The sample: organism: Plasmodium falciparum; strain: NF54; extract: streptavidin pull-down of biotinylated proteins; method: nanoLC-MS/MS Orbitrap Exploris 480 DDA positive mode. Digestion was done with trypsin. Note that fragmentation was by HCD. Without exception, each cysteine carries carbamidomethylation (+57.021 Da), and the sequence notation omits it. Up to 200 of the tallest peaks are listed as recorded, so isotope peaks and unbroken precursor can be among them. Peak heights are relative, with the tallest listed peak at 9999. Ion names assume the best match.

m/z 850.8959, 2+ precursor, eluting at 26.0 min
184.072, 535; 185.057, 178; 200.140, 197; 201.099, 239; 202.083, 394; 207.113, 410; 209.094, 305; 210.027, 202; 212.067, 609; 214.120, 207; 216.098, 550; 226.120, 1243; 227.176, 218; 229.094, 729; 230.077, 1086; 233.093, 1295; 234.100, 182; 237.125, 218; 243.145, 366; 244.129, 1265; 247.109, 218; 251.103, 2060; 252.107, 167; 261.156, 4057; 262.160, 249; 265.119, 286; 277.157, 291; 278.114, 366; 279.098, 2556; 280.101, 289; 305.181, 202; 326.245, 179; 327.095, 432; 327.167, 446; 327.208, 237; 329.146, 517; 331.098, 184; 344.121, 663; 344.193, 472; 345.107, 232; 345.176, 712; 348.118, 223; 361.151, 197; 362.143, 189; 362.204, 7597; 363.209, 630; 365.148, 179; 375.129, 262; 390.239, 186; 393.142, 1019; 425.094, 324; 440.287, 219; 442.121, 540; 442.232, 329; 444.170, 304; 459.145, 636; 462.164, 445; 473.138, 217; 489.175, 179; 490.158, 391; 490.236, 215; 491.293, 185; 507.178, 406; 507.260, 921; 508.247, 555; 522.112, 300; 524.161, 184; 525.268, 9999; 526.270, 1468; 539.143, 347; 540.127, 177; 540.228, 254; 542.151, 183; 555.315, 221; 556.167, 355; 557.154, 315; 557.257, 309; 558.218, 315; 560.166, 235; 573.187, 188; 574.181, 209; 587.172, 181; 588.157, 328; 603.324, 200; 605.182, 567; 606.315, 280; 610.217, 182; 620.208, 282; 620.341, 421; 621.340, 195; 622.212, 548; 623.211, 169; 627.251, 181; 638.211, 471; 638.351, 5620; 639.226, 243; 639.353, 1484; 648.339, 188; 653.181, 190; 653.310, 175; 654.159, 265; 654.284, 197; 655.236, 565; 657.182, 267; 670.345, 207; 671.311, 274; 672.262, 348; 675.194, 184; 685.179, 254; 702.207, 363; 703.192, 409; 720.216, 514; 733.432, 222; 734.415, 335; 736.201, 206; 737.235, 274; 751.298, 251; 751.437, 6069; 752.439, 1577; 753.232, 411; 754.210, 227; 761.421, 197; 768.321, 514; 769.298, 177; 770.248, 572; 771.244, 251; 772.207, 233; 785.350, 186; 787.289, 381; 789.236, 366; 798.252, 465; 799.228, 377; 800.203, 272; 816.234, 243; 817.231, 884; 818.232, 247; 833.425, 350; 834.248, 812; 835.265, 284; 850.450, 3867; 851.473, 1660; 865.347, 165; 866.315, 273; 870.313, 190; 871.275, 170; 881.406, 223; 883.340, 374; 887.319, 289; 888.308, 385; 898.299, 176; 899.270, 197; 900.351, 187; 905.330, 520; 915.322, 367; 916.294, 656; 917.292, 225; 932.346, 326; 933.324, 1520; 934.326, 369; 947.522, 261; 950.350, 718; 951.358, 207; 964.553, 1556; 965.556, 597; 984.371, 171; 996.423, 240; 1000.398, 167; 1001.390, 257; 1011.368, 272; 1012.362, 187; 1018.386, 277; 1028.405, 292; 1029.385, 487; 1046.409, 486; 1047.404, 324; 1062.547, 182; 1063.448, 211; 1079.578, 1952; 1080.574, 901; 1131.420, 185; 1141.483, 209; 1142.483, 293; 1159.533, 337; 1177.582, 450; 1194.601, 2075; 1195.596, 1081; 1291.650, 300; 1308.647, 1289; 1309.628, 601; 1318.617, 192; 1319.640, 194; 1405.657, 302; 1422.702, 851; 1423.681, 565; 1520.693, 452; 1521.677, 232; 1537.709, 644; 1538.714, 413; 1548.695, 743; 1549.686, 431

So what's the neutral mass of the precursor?
(m/z − 1.00728) × 2 = 1699.777 Da.

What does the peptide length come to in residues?
Length: 14 residues.

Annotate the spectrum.
internal-NN-CO (201.10); internal-DN-CO (202.08); internal-NV (214.12); internal-TN (216.10); internal-LL (227.18); internal-NN (229.09); internal-DN (230.08); internal-YT-CO (237.13); y2-H2O (243.15); y2-NH3 (244.13); internal-YT-H2O (247.11); a2 (251.10); a2 iso1 (252.11); y2 (261.16); y2 iso1 (262.16); internal-YT (265.12); internal-LY (277.16); b2 (279.10); b2 iso1 (280.10); internal-VLL (326.25); internal-DNV (329.15); internal-DNN (344.12); y3-H2O (344.19); internal-NDD (345.11); y3-NH3 (345.18); y3 (362.20); y3 iso1 (363.21); a3 (365.15); b3-H2O (375.13); internal-LLY (390.24); b3 (393.14); internal-NVLL (440.29); internal-DNVL (442.23); internal-DDNV (444.17); internal-DNND (459.15); b4-H2O (489.18); b4-NH3 (490.16); y4-H2O (507.26); y4 (525.27); y4 iso1 (526.27); b5-NH3 (605.18); y5-H2O (620.34); y5-H2O iso1 (621.34); b5 (622.21); b5 iso1 (623.21); y5 (638.35); y5 iso1 (639.35); b6-NH3 (720.22); y6-H2O (733.43); y6-NH3 (734.42); b6 (737.24); y6 (751.44); y6 iso1 (752.44); b7-NH3 (834.25); b8-H2O (932.35); b8-NH3 (933.32); b8-NH3 iso1 (934.33); y8-NH3 (947.52); b8 (950.35); b8 iso1 (951.36); y8 (964.55); y8 iso1 (965.56); b9-NH3 (1046.41); b9-NH3 iso1 (1047.40); y9-NH3 (1062.55); y9 (1079.58); y9 iso1 (1080.57); y10-NH3 (1177.58); y10 (1194.60); y10 iso1 (1195.60); y11 (1308.65); y12-NH3 (1405.66); y12 (1422.70); y13-NH3 (1520.69); y13 (1537.71); y13 iso1 (1538.71)

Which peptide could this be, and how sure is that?
YDNNDDNVLLYTNK (0.99)

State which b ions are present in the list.
b2, b3, b5, b6 and b8.

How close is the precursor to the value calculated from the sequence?
Calculated m/z 850.8917 implies an error of +4.9 ppm.